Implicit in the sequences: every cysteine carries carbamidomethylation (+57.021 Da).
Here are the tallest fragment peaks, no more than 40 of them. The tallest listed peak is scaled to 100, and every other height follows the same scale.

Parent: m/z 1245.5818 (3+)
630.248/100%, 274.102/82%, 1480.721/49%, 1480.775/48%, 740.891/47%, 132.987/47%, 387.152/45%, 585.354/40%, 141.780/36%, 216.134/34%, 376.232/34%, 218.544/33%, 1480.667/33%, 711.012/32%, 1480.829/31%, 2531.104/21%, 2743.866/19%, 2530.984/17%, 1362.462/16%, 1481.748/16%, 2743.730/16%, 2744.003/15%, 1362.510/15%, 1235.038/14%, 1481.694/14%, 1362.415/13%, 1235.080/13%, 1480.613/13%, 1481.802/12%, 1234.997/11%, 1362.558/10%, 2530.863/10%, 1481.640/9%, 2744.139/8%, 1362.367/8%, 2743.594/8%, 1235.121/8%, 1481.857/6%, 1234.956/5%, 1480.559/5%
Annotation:
585.354: y5
1480.775: y14
740.891: y14(2+)
387.152: b4
630.248: b6 +WG
274.102: internal SAD
Suggested sequence: (ac)-ASADWGYGSENGPDQWSKLYPIANGNNQSPIDIK, 60%
Observed mass: 3733.724 Da

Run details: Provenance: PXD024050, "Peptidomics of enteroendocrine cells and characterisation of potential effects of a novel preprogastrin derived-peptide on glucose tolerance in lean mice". This sample is of Mus musculus origin. Proteins were proteolysed with trypsin. The experiment used Q Exactive as its mass spectrometer.